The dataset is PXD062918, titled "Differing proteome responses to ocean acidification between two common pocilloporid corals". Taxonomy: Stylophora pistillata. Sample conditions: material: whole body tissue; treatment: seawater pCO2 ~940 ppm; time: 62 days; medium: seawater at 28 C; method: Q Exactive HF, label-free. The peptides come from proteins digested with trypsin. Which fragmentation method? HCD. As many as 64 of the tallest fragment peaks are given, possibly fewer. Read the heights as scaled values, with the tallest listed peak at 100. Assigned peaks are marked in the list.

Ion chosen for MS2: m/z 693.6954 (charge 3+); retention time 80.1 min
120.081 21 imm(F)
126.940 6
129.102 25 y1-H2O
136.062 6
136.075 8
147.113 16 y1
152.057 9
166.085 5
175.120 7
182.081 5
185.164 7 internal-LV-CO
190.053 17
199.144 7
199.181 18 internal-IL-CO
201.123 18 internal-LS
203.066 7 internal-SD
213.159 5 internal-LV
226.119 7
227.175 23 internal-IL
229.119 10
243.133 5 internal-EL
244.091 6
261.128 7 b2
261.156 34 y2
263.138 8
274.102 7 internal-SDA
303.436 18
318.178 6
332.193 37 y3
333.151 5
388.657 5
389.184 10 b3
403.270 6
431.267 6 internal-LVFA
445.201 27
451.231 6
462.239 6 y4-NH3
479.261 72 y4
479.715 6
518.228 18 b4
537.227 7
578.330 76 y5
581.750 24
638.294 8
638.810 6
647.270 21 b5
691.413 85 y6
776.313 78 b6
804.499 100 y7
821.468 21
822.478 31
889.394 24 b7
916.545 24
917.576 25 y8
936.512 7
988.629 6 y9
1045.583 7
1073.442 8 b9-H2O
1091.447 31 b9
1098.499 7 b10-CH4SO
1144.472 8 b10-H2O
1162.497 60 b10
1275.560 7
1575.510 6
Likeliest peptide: M(ox)LQEEELSDAILLVFANK
Probability correct: 99%
Mods: oxidation on M1
Elemental formula: C92H151N21O31S
Error: +1.8 ppm
Bonds covered: 15 of 17
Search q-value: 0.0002
Species: Stylophora pistillata
Neutral mass: 2078.064 Da